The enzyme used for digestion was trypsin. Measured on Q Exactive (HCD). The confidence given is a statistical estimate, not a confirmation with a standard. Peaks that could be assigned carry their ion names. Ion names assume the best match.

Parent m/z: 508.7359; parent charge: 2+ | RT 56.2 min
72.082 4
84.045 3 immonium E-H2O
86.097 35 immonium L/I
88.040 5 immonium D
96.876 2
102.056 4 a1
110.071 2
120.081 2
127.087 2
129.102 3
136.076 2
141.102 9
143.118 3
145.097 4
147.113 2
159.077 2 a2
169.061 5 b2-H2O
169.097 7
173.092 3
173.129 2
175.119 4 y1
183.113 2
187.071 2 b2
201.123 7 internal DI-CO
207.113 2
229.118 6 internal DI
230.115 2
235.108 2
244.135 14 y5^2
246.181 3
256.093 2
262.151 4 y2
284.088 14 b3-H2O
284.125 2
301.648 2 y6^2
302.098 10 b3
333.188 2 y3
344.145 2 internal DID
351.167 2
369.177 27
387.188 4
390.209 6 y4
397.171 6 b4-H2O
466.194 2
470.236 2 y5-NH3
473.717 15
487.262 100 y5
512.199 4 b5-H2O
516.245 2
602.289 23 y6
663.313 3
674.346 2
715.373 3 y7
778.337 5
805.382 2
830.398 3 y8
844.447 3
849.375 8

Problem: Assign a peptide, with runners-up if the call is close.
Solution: {"EGDIDPGASR": 0.99}